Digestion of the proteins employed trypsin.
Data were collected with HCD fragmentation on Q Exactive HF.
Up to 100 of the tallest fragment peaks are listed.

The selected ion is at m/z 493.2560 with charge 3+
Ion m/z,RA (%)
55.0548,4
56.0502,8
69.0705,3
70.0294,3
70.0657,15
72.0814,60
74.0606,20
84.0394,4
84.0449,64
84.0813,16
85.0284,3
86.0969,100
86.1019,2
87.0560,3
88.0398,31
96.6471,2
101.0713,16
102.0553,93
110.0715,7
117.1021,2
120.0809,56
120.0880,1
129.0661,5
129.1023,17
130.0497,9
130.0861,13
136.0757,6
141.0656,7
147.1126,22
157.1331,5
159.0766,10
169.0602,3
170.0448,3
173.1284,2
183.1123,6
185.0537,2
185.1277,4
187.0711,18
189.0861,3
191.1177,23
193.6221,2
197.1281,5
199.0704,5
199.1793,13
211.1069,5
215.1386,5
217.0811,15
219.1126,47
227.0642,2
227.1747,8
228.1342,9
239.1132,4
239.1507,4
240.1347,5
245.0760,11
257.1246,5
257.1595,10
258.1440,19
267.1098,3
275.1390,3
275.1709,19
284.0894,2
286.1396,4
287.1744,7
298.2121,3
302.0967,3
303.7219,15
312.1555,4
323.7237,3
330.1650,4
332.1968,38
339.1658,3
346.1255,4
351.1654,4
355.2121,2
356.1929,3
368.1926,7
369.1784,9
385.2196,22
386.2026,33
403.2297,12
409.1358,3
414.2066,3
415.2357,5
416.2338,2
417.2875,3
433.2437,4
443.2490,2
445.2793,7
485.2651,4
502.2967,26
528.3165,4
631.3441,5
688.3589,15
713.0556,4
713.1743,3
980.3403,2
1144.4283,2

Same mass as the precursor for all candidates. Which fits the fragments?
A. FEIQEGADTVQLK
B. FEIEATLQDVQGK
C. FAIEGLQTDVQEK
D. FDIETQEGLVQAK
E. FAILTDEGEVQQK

FAILTDEGEVQQK (E).

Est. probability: 99%
Peaks accounted for: 86.0969 = immonium L/I, 102.0553 = immonium E, 84.0449 = immonium E-H2O, 72.0814 = immonium V, 120.0809 = immonium F, 219.1126 = b2, 332.1968 = b3, 386.2026 = y3-NH3, 88.0398 = immonium D, 502.2967 = y4, 191.1177 = a2, 385.2196 = y3-H2O, 147.1126 = y1, 74.0606 = y1++, 258.1440 = y2-NH3, 275.1709 = y2, 187.0711 = internal-EG, 129.1023 = y1-H2O, 84.0813 = immonium K-NH3, 101.0713 = immonium Q, 688.3589 = y6, 217.0811 = internal-TD, 199.1793 = internal-IL-CO, 130.0861 = y1-NH3, 403.2297 = y3, 245.0760 = internal-DE, 257.1595 = y2-H2O, 159.0766 = internal-EG-CO, 228.1342 = internal-VQ, 227.1747 = internal-IL, 445.2793 = b4, 157.1331 = internal-AI-CO, 257.1246 = internal-QQ, 197.1281 = internal-LT-H2O, 631.3441 = y5, 199.0704 = internal-TD-H2O, 215.1386 = internal-LT, 528.3165 = b5-H2O, 346.1255 = internal-TDE, 185.1277 = internal-AI, 286.1396 = internal-GEV, 330.1650 = internal-LTD, 312.1555 = internal-LTD-H2O, 417.2875 = a4, 169.0602 = internal-EG-H2O, 356.1929 = internal-VQQ, 302.0967 = internal-DEG, 298.2121 = internal-AIL, 189.0861 = internal-TD-CO, 284.0894 = internal-DEG-H2O, 443.2490 = internal-ILTD, 227.0642 = internal-DE-H2O